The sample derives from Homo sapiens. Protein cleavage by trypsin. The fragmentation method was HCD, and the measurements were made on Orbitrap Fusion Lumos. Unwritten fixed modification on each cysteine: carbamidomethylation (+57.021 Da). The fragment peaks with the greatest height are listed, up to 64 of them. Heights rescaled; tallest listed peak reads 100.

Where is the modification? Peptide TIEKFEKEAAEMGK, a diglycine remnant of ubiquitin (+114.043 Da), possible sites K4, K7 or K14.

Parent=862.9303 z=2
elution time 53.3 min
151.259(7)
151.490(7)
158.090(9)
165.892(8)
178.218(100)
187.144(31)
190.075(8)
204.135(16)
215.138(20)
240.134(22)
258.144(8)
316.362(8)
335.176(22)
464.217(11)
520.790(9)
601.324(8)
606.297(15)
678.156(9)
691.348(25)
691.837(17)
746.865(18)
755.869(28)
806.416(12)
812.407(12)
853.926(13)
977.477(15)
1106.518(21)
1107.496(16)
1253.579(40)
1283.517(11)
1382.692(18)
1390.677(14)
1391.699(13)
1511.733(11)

The modified site is K7, giving TIEKFEK(gg)EAAEMGK. Evidence: y8+ at 977.477, y9+ at 1106.518 and y10+ at 1253.579. Fits K7. Does not fit K4. Checked against y2+ at 204.135, y3+ at 335.176 and y6+ at 606.297: K7 fits, no fit for K14.

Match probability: 0.99
Assigned peaks:
- 204.14: y2+
- 335.18: y3+
- 464.22: y4+
- 606.30: y6+
- 977.48: y8+
- 1106.52: y9+
- 1253.58: y10+
- 691.35: y11++
- 755.87: y12++
- 812.41: y13++
- 215.14: b2+
- 1390.68: b11+
- 746.87: y12-H2O++
- 601.32: b5-H2O+
- 187.14: a2+
- 853.93: parent-H2O++
- 240.13: int. EK-H2O
- 258.14: int. EK